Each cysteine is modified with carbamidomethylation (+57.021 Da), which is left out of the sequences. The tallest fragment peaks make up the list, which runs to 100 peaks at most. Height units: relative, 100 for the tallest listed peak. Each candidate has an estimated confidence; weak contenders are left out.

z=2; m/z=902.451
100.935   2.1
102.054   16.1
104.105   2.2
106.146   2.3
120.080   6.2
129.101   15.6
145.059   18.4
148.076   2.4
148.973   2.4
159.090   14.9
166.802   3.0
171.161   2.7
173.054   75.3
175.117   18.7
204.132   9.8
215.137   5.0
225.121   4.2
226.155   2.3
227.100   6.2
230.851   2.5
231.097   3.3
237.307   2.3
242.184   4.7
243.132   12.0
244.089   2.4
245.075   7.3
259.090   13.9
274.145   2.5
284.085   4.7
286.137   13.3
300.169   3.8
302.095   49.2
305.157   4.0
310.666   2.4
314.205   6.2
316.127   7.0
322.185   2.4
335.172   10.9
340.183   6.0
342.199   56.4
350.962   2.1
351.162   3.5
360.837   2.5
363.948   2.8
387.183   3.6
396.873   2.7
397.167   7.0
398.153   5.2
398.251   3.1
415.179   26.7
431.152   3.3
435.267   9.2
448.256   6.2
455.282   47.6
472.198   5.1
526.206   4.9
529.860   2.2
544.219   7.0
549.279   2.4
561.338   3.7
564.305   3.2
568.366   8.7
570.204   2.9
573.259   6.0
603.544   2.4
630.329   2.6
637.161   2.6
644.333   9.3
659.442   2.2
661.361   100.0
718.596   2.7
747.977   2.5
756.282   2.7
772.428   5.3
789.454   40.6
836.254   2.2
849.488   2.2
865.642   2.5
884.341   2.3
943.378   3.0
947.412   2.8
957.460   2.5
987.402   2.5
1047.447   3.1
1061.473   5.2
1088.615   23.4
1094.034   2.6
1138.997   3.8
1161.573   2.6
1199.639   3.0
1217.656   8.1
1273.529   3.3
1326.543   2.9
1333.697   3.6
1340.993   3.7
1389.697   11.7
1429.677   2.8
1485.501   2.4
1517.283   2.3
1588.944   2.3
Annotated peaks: 175.117 y(1), 322.185 y(2), 435.267 y(3), 564.305 y(4), 661.361 y(5), 789.454 y(6), 1088.615 y(8), 1217.656 y(9), 1389.697 y(11), 173.054 b(1), 302.095 b(2), 415.179 b(3), 472.198 b(4), 305.157 y(2)-17, 644.333 y(5)-17, 772.428 y(6)-17, 1199.639 y(9)-18, 284.085 b(2)-18, 397.167 b(3)-18, 884.341 b(7)-18, 145.059 a(1), 387.183 a(3), 215.137 EL-28 internal, 225.121 EL-18 internal, 227.100 PE internal, 242.184 LK internal, 243.132 EL internal, 245.075 DE internal, 286.137 LGD internal, 300.169 WL internal, 316.127 EW internal, 340.183 PEL internal, 431.152 DEW internal, 102.054 imm. E, 120.080 imm. F, 159.090 imm. W
Suggested sequence: (+43.01)-EELGDEWLKPELFR (0.99)
Formula: C82H122N20O26
Cleavages seen: 12 of 13
Protein match: Deoxyribose-phosphate aldolase (DERA, Q9Y315)
Location: 274-287
Organism: Homo sapiens

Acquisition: Sample source (organism): Homo sapiens. Digest: trypsin. Which fragmentation method? HCD.